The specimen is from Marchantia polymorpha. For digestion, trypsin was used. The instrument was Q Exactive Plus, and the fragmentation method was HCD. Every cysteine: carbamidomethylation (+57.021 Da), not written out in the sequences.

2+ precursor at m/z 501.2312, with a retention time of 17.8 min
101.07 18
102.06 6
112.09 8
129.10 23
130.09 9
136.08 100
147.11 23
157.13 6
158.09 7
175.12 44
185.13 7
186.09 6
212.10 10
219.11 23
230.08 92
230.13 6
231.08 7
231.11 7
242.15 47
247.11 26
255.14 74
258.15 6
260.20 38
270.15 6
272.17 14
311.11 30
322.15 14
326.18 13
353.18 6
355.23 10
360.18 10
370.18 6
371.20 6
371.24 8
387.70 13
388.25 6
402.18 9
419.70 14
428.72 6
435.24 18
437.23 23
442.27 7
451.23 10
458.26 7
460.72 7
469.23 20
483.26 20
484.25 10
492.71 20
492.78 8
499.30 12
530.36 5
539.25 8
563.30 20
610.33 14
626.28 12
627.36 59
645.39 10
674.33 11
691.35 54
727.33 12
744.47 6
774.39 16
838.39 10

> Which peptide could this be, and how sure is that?
YM[Oxidation]QQLM[Oxidation]R
How sure: high
Lower-ranked matches: none close

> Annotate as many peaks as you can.
101.07  imm. Q
112.09  imm. R-NH3
136.08  imm. Y
158.09  y1-NH3
175.12  y1
247.11  b2-CH4SO
258.15  y2-CH4SO
311.11  b2
322.15  y2
371.24  y3-CH4SO
387.70  y6-CH4SO 2+
419.70  y6 2+
435.24  y3
469.23  prec-CH4SO 2+
492.71  prec-NH3 2+
499.30  y4-CH4SO
563.30  y4
627.36  y5-CH4SO
674.33  y5-NH3
691.35  y5
774.39  y6-CH4SO
838.39  y6